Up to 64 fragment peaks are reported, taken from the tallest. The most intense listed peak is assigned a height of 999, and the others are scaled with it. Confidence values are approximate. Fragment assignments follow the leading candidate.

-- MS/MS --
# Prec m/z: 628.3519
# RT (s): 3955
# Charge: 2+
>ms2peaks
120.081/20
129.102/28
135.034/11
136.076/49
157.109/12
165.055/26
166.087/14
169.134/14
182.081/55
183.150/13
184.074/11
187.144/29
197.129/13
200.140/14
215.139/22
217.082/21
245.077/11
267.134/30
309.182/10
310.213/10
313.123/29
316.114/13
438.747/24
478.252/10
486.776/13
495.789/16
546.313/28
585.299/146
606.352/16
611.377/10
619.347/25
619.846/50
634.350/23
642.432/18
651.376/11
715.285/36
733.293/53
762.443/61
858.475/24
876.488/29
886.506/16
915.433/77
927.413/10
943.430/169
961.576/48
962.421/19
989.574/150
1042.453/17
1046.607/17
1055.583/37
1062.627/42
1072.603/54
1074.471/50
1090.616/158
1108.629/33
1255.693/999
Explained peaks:
y1+ +F: 166.087
y2+ +T: 267.134
b4+: 634.350
b5+ +K: 762.443
b6+ +N: 876.488
b6++: 438.747
b7+ +L: 989.574
b8+ +T: 1090.616
b6-H2O+: 858.475
b7-NH3++: 486.776
b8-H2O+: 1072.603
a4+: 606.352
a7+: 961.576
a8+: 1062.627
parent-H2O++: 619.347
parent-NH3++: 619.846
parent+: 1255.693
F immonium: 120.081
Y immonium: 136.076
Peptide call: RKYWKNLTF
Est. probability: 0.99
PTMs: none; Elemental formula: C61H90N16O13; Calculated mass: 1254.6873 Da; Explained intensity: 62%; Order taken from the database: R1-W4

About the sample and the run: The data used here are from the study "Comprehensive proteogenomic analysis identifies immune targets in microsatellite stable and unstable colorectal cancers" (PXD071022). The specimen is from Homo sapiens. Sample details: material: primary tumor tissue (colon); clinical group: colorectal adenocarcinoma; extract: HLA class I peptides (W6/32 immunoprecipitation). No digest: the peptides were measured without adding a protease. Acquisition instrument: Orbitrap Ascend.